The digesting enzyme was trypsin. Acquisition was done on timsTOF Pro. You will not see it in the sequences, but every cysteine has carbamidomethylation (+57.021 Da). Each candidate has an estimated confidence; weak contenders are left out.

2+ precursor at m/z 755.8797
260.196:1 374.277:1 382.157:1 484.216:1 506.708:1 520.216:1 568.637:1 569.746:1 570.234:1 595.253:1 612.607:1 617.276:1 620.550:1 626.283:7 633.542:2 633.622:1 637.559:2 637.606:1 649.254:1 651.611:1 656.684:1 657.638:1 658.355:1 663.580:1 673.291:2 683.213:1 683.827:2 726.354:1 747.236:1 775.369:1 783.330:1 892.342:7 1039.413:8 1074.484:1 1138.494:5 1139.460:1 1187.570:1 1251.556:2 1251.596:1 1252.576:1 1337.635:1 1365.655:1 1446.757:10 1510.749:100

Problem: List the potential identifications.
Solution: RTDM(+15.99)ENEFVIIK - secure

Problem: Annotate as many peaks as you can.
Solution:
mz,ion
260.196,y2
520.216,b4
649.254,b5
382.157,b6(2+)
892.342,b7
1039.413,b8
1138.494,b9
569.746,b9(2+)
1251.556,b10
626.283,b10(2+)
1337.635,y11-NH3
1074.484,b9-CH4SO
1187.570,b10-CH4SO
617.276,b10-H2O(2+)
1510.749,p

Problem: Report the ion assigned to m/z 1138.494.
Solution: The peak at m/z 1138.494 is b9: the first 9 residues (RTDMENEFV), charge 1+.